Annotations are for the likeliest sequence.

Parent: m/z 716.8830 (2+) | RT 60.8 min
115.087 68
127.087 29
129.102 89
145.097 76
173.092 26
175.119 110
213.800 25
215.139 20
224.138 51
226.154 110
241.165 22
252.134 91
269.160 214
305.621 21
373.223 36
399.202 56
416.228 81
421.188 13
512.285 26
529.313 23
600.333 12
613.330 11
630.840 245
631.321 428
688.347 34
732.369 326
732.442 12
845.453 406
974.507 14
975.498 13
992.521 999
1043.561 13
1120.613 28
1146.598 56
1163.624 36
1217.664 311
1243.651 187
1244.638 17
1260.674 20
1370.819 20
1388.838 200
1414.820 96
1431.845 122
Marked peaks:
* 175.119 = y1 +R
* 421.188 = y3 +MD
* 631.321 = y5 +PL
* 732.369 = y6 +T
* 845.453 = y7 +L
* 992.521 = y8 +F
* 1163.624 = y9 +K[+43.0058]
* 1260.674 = y10 +P
* 630.840 = y10++
* 173.092 = b2 +TA
* 974.507 = y8-H2O
* 975.498 = y8-NH3
* 1146.598 = y9-NH3
* 1243.651 = y10-NH3
* 252.134 = b3-H2O
* 145.097 = a2
* 215.139 = internal-LT
* 241.165 = internal-PK[+43.0058]-CO
* 269.160 = internal-PK[+43.0058]
* 416.228 = internal-PK[+43.0058]F
* 529.313 = internal-PK[+43.0058]FL
Peptide candidates:
* TAPK[+43.0058]FLTPLMDR, 0.90
Mods: carbamylation on K4
Molecular formula: C64H105N17O18S
Matched intensity: 71%
Backbone bonds with an ion: 8 of 11
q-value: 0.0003
Source protein: Myosin-binding protein C, fast-type (Mybpc2, Q5XKE0)
Neutral mass: 1431.751 Da

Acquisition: The sample was prepared from Mus musculus. Sample conditions: genotype: PABPN1 knockdown (shRNA); extract: acetyl-lysine peptide enrichment. Digested with trypsin. For these measurements the instrument was Q Exactive.